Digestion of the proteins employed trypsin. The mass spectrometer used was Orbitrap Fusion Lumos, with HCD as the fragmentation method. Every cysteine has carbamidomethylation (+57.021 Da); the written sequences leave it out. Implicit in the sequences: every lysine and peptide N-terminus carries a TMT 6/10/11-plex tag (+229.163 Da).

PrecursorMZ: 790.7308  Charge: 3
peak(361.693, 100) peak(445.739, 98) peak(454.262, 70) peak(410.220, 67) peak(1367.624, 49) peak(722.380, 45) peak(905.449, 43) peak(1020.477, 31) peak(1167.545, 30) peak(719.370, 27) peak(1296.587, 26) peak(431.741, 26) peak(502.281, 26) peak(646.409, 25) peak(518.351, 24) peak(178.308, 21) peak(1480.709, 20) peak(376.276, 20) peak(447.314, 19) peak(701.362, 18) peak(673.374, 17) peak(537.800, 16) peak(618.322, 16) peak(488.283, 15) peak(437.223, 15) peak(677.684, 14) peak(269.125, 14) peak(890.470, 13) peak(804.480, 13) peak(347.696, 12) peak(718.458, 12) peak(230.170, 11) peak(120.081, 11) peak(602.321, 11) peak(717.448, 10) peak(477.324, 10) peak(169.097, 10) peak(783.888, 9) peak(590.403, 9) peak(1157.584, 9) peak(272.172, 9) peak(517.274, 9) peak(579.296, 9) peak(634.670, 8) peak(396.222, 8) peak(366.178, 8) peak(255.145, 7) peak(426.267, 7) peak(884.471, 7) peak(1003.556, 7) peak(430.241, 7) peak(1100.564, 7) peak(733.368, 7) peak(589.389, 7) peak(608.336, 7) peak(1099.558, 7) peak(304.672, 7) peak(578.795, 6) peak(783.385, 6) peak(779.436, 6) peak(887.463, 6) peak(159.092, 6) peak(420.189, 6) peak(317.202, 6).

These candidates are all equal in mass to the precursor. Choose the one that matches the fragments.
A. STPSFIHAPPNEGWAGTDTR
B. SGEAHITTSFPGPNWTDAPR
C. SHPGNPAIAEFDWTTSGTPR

Option C. Count of matched b and y ions: 1 for A, 2 for B and 25 for C.

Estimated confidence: 0.99
What each peak is: y2 at 272.172 | y4 at 430.241 | y5 at 517.274 | y6 at 618.322 | y7 at 719.370 | y8 at 905.449 | y9 at 1020.477 | y10 at 1167.545 | y11 at 1296.587 | y12 at 1367.624 | y13 at 1480.709 | b1 at 317.202 | b2 at 454.262 | b4 at 608.336 | b4^2+ at 304.672 | b5 at 722.380 | b5^2+ at 361.693 | b6^2+ at 410.220 | b7 at 890.470 | b7^2+ at 445.739 | b8 at 1003.556 | b8^2+ at 502.281 | b9^2+ at 537.800 | b10^2+ at 602.321 | b12^2+ at 733.368 | y2-17 at 255.145 | y7-18 at 701.362 | b7-17^2+ at 437.223 | a2 at 426.267 | internal-PA at 169.097 | internal-PGN at 269.125 | internal-PGNP at 366.178 | internal-NPAI at 396.222 | imm(F) at 120.081 | imm(W) at 159.092 | intact tag at 230.170
Further peaks fit a co-eluting peptide: LENSPGGSQGFNFSAGAAAK, charge 3, m/z 790.08; its peaks: y1 at 376.276 | y2 at 447.314 | y3 at 518.351 | y4 at 589.389 | y5 at 646.409 | b4 at 673.374 | y6 at 717.448 | y7 at 804.480 | b7 at 884.471 | b9 at 1099.558